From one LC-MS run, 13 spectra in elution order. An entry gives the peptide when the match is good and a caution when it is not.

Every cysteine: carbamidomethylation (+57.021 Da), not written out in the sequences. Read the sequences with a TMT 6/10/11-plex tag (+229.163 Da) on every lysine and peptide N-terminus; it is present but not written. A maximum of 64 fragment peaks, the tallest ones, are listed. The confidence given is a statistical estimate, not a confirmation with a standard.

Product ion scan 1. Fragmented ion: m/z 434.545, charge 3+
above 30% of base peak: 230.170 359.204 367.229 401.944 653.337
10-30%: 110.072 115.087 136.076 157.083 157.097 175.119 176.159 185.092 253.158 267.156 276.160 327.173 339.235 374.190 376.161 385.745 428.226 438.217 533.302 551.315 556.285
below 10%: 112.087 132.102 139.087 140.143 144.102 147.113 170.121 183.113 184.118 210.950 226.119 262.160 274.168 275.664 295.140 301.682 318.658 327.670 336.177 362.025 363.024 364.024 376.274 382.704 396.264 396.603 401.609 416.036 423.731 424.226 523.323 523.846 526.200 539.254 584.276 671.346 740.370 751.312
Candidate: HPSPQS(ph)PSR
Confidence in the match: 95%
Mods: phosphorylation on S6
Molecular formula: C49[13C]4H86N16[15N]O19P
Share of listed intensity explained: 60%
From protein: Synaptopodin (Synpo, Q8CC35)
Ions assigned: 110.072 = immonium H, 112.087 = immonium R-NH3, 157.097 = int. PS-CO, 175.119 = y1, 184.118 = b1++, 185.092 = int. PS, 226.119 = int. PQ, 230.170 = cleaved tag, 267.156 = b3-H2O++, 276.160 = b3++, 327.173 = y6-H3PO4++, 339.235 = a1, 359.204 = y3, 367.229 = b1, 376.161 = y6++, 428.226 = y4-H3PO4, 523.323 = a3, 526.200 = y4, 533.302 = b3-H2O, 551.315 = b3, 556.285 = y5-H3PO4, 653.337 = y6-H3PO4, 740.370 = y7-H3PO4, 751.312 = y6

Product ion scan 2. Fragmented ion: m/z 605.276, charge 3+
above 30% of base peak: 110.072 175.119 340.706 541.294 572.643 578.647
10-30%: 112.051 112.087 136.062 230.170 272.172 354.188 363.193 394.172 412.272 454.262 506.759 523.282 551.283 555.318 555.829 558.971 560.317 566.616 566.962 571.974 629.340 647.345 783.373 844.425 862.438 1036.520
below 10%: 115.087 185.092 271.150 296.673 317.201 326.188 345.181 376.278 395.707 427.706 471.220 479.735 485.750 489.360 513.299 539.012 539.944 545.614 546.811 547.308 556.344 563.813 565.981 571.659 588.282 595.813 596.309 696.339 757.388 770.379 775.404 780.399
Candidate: SHSPS(ph)M(ox)SQSGSQLR
Confidence in the match: 98%
Mods: phosphorylation on S5 and oxidation on M6
Molecular formula: C66[13C]4H118N22[15N]O29PS
Share of listed intensity explained: 37%
From protein: LIM domain only 7 (Lmo7, A0AAQ4VMW3)
Ions assigned: 110.072 = immonium H, 112.087 = immonium R-NH3, 175.119 = y1, 230.170 = cleaved tag, 271.150 = b3++, 317.201 = b1, 354.188 = b5-H3PO4++, 394.172 = b5-H2O++, 427.706 = b6-H3PO4++, 454.262 = b2, 471.220 = b7-H3PO4++, 513.299 = a3, 523.282 = b3-H2O, 541.294 = b3, 560.317 = y5, 588.282 = y11-H3PO4++, 629.340 = y6-H2O, 647.345 = y6, 757.388 = y7-H2O, 775.404 = y7, 844.425 = y8-H2O, 862.438 = y8

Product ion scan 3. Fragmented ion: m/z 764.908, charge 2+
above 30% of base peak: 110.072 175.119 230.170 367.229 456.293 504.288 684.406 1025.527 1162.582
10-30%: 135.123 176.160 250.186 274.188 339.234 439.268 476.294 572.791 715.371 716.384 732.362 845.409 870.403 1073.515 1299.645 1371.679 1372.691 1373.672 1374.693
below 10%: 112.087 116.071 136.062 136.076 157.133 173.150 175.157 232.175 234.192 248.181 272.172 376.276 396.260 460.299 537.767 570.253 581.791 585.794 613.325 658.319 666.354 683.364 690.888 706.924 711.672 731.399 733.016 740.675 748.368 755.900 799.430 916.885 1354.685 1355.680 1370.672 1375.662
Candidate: HHPEDVEPALR
Confidence in the match: 99%
Mods: only the fixed ones
Molecular formula: C64[13C]4H106N19[15N]O20
Share of listed intensity explained: 68%
Ions assigned: 110.072 = immonium H, 112.087 = immonium R-NH3, 175.119 = y1, 230.170 = cleaved tag, 339.234 = a1, 367.229 = b1, 439.268 = y4-NH3, 456.293 = y4, 476.294 = a2, 504.288 = b2, 572.791 = y10-H2O++, 581.791 = y10++, 585.794 = b8++, 684.406 = y6, 755.900 = prec-H2O++, 799.430 = y7, 845.409 = b5, 1025.527 = y9, 1073.515 = b7, 1162.582 = y10, 1354.685 = b10, 1355.680 = b10 isotope

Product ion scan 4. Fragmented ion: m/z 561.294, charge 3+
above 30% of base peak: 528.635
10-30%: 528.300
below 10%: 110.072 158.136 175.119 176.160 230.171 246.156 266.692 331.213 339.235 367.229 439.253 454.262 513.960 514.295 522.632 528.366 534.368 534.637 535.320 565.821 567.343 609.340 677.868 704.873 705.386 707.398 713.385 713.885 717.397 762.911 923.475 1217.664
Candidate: HSLAS(ph)TDEKR
Confidence in the match: 95%
Runners-up: HSLAST(ph)DEKR (5%)
Mods: phosphorylation on S5
Molecular formula: C62[13C]8H119N18[15N]2O25P
Share of listed intensity explained: 72%
From protein: Prolow-density lipoprotein receptor-related protein 1 (Lrp1, Q91ZX7)
Ions assigned, taking the likeliest candidate: 110.072 = immonium H, 175.119 = y1, 230.171 = cleaved tag, 266.692 = y2++, 331.213 = y3++, 339.235 = a1, 367.229 = b1, 439.253 = y5++, 454.262 = b2, 528.635 = prec-H3PO4+++, 565.821 = y8-H3PO4++, 567.343 = b3, 609.340 = y9-H3PO4++, 707.398 = b5-H3PO4, 923.475 = b7-H3PO4, 1217.664 = y9-H3PO4

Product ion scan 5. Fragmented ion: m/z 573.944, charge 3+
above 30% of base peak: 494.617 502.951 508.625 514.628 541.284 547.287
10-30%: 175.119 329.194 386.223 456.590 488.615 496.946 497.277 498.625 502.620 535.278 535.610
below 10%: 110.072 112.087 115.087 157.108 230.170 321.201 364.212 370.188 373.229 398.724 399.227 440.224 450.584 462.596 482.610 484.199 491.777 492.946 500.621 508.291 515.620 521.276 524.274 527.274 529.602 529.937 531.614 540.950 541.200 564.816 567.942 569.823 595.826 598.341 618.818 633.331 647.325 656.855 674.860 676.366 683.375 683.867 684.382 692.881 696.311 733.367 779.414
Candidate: SS(ph)VRSS(ph)LREPGR
Confidence in the match: 65%
Runners-up: S(ph)SVRSS(ph)LREPGR (20%); SS(ph)VRS(ph)SLREPGR (15%)
From protein: Plakophilin-2 (Pkp2, Q9CQ73)
Ions assigned, taking the likeliest candidate: 112.087 = immonium R-NH3, 157.108 = y1-H2O, 175.119 = y1, 230.170 = cleaved tag, 321.201 = b4-H3PO4++, 329.194 = y3, 364.212 = y6++, 370.188 = b4++, 386.223 = b2-H3PO4, 398.724 = y7-H3PO4++, 440.224 = y4-H2O, 484.199 = b2, 541.284 = prec-H3PO4+++, 567.942 = prec-H2O+++, 569.823 = y10-H3PO4++, 618.818 = y10++, 647.325 = b9-H3PO4++, 696.311 = b9++

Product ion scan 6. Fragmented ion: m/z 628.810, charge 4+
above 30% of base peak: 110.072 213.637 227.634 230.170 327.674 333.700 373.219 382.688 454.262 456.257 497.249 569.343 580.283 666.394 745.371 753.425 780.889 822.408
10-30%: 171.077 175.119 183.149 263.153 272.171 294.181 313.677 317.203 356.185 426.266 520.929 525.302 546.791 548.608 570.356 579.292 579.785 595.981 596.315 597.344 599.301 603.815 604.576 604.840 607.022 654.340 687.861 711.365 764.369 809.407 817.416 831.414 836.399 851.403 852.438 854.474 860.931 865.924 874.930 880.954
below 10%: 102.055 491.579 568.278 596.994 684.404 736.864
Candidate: SHAEGPQRPGQDATSPLT(ph)PTR
Confidence in the match: 98%
Mods: phosphorylation on T18
Molecular formula: C99[13C]4H168N32[15N]O38P
Share of listed intensity explained: 73%
From protein: Crystallin beta-gamma domain containing 1 (Crybg1, A0A0G2JG52)
Ions assigned: 102.055 = immonium E, 110.072 = immonium H, 175.119 = y1, 227.634 = b2++, 230.170 = cleaved tag, 263.153 = b3++, 317.203 = b1, 327.674 = b4++, 333.700 = y6-H3PO4++, 356.185 = b5++, 373.219 = y3, 382.688 = y6++, 426.266 = a2, 454.262 = b2, 456.257 = y4-H3PO4, 497.249 = b12+++, 520.929 = b13+++, 525.302 = b3, 546.791 = b8++, 569.343 = y5-H3PO4, 654.340 = b4, 666.394 = y6-H3PO4, 687.861 = b11++, 711.365 = b5, 736.864 = b12-NH3++, 745.371 = b12++, 753.425 = y7-H3PO4, 764.369 = y6, 780.889 = b13++, 822.408 = b14-H2O++, 831.414 = b14++, 851.403 = y7, 852.438 = y16-H3PO4++, 854.474 = y8-H3PO4, 865.924 = b15-H2O++, 874.930 = b15++, 880.954 = y17-H3PO4++

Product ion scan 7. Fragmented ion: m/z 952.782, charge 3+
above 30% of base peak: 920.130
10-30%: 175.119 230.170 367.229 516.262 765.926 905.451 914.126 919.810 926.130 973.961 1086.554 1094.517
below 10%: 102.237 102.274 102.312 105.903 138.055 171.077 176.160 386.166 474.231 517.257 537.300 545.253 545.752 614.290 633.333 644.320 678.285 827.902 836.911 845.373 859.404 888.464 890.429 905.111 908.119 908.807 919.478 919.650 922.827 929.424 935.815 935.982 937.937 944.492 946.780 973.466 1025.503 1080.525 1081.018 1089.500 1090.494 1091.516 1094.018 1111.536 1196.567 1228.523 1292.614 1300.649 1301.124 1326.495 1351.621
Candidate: HTS(ph)CSSAGNDSKPVQEASNVSR
Confidence in the match: 65%
Runners-up: HT(ph)SCSSAGNDSKPVQEASNVSR (10%); HTSCSS(ph)AGNDSKPVQEASNVSR (10%); HTSCS(ph)SAGNDSKPVQEASNVSR (5%)
From protein: Stromal interaction molecule 2 (Stim2, P83093)
Ions assigned, taking the likeliest candidate: 175.119 = y1, 230.170 = cleaved tag, 367.229 = b1, 537.300 = b3-H3PO4, 633.333 = y6, 765.926 = y12++, 836.911 = b12-H3PO4++, 890.429 = y8, 920.130 = prec-H3PO4+++, 935.982 = y16-NH3++, 944.492 = y16++, 946.780 = prec-H2O+++, 1086.554 = y10, 1111.536 = y19++, 1196.567 = y21-H3PO4++, 1228.523 = b10-H3PO4, 1326.495 = b10

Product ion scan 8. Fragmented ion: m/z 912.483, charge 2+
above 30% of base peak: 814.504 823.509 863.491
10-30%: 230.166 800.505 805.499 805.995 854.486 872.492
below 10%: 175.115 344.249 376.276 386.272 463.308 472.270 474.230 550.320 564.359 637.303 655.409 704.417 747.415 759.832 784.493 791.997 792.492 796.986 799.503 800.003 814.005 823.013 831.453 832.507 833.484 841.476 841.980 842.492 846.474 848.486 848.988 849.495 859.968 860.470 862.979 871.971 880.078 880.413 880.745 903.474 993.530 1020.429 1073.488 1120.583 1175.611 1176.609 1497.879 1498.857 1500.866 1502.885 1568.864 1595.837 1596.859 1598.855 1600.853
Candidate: RLS(ph)SLRAS(ph)TSK
Confidence in the match: 45%
Runners-up: RLSS(ph)LRAS(ph)TSK (45%)
From protein: Small ribosomal subunit protein eS6 (Rps6, P62754)
Ions assigned, taking the likeliest candidate: 376.276 = y1, 386.272 = b1, 463.308 = y2, 564.359 = y3, 655.409 = b4-H3PO4, 704.417 = y5-H3PO4, 863.491 = prec-H3PO4++, 903.474 = prec-H2O++

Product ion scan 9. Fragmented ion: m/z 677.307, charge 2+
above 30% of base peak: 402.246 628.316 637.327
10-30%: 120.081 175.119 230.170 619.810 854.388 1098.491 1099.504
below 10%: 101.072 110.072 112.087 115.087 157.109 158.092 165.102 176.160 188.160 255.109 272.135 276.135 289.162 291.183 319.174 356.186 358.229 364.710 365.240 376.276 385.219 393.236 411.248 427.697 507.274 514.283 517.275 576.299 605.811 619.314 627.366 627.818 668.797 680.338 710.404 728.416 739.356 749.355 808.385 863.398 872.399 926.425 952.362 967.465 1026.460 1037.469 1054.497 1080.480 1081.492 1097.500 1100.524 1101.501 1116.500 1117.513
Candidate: YNS(ph)YDINR
Confidence in the match: 99%
Mods: phosphorylation on S3
Molecular formula: C53[13C]4H86N14[15N]O21P
Share of listed intensity explained: 55%
From protein: DENN domain-containing protein 5B (Dennd5b, A2RSQ0)
Ions assigned: 112.087 = immonium R-NH3, 157.109 = y1-H2O, 158.092 = y1-NH3, 175.119 = y1, 230.170 = cleaved tag, 272.135 = y2-NH3, 289.162 = y2, 365.240 = a1, 385.219 = y3-NH3, 393.236 = b1, 402.246 = y3, 507.274 = b2, 517.275 = y4, 576.299 = b3-H3PO4, 628.316 = prec-H3PO4++, 668.797 = prec-NH3++, 680.338 = y5, 739.356 = b4-H3PO4, 749.355 = y6-H3PO4, 854.388 = b5-H3PO4, 863.398 = y7-H3PO4, 952.362 = b5, 967.465 = b6-H3PO4

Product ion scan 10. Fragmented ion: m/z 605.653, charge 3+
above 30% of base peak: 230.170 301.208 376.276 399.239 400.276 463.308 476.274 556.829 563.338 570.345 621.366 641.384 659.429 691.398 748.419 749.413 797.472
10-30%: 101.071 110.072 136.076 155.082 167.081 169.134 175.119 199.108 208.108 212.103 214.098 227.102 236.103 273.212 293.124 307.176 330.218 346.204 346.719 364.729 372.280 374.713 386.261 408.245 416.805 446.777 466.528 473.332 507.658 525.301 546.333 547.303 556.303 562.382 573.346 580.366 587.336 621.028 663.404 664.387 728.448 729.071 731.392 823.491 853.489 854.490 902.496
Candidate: AVYQGPGSS(ph)PVKS
Confidence in the match: 95%
Mods: phosphorylation on S9
Molecular formula: C72[13C]8H130N17[15N]2O26P
Share of listed intensity explained: 45%
From protein: Catechol O-methyltransferase (Comt, O88587)
Ions assigned: 101.071 = immonium Q, 136.076 = immonium Y, 212.103 = int. GPG, 230.170 = cleaved tag, 273.212 = a1, 301.208 = b1, 330.218 = y4++, 364.729 = y5-H3PO4++, 372.280 = a2, 400.276 = b2, 408.245 = y6-H3PO4++, 463.308 = y2, 562.382 = y3, 563.338 = b3, 659.429 = y4, 663.404 = a4, 691.398 = b4, 728.448 = y5-H3PO4, 731.392 = b5-NH3, 748.419 = b5, 902.496 = b7

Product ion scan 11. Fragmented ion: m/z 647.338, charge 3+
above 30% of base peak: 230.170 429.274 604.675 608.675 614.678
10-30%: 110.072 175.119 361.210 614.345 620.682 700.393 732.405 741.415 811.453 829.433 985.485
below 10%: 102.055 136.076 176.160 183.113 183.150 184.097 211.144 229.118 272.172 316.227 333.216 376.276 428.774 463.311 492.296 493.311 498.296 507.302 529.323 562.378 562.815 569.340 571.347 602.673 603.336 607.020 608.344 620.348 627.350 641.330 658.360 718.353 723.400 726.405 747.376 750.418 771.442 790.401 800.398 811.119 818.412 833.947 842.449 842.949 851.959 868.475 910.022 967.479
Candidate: MPIEESS(ph)PEKVR
Confidence in the match: 80%
Runners-up: MPIEES(ph)SPEKVR (20%)
From protein: Nuclear receptor corepressor 1 (Ncor1, Q60974)
Ions assigned, taking the likeliest candidate: 102.055 = immonium E, 175.119 = y1, 183.150 = int. PI-CO, 211.144 = int. PI, 230.170 = cleaved tag, 316.227 = y3++, 333.216 = a1, 361.210 = b1, 429.274 = y5++, 507.302 = y7-H3PO4++, 571.347 = b3, 614.678 = prec-H3PO4+++, 641.330 = prec-H2O+++, 700.393 = b4, 741.415 = y11-H3PO4++, 790.401 = y11++, 829.433 = b5, 985.485 = b7-H3PO4

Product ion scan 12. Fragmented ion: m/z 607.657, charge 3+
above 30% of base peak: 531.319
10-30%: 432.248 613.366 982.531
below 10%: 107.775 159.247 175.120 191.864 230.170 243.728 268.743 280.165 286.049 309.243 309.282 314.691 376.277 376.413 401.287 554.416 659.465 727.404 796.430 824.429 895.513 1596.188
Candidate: MAVPISVS(ph)NPDLLR
Confidence in the match: 95%
Runners-up: MAVPIS(ph)VSNPDLLR (5%)
Mods: phosphorylation on S8
Molecular formula: C74[13C]4H135N19[15N]O25PS
Share of listed intensity explained: 73%
From protein: Acetyl-CoA carboxylase 2 (Acacb, E9Q4Z2)
Ions assigned, taking the likeliest candidate: 175.120 = y1, 230.170 = cleaved tag, 401.287 = y3, 432.248 = b2, 531.319 = b3, 613.366 = y5, 727.404 = y6, 796.430 = y7-H3PO4, 895.513 = y8-H3PO4, 982.531 = y9-H3PO4

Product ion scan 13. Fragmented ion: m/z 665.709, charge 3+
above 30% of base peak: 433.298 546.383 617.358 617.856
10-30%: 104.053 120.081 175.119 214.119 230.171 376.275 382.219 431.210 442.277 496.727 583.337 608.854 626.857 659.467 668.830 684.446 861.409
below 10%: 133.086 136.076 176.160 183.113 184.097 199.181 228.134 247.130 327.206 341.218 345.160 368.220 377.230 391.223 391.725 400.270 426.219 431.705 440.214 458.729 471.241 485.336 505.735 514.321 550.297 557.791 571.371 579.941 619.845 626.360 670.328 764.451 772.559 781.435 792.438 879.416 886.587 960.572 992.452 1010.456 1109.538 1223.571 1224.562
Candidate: VANS(ph)PTMVNLLLGK
Confidence in the match: 99%
Mods: phosphorylation on S4
Molecular formula: C80[13C]8H154N19[15N]2O26PS
Share of listed intensity explained: 50%
From protein: Ankyrin repeat domain-containing protein 11 (Ankrd11, E9Q4F7)
Ions assigned: 104.053 = immonium M, 214.119 = int. VN, 228.134 = int. NL, 230.171 = cleaved tag, 327.206 = int. VNL, 341.218 = int. NLL, 345.160 = int. MVN, 376.275 = y1, 400.270 = b2, 433.298 = y2, 514.321 = b3, 546.383 = y3, 583.337 = b4-H3PO4, 659.467 = y4, 772.559 = y5, 781.435 = b6-H3PO4, 861.409 = b6-H2O, 879.416 = b6, 886.587 = y6, 992.452 = b7-H2O, 1010.456 = b7, 1109.538 = b8, 1223.571 = b9

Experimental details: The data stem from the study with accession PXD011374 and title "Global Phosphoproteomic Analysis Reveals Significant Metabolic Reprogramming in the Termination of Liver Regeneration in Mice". Taxonomy: Mus musculus. Digestion protease: trypsin. Instrument: Q Exactive Plus, HCD.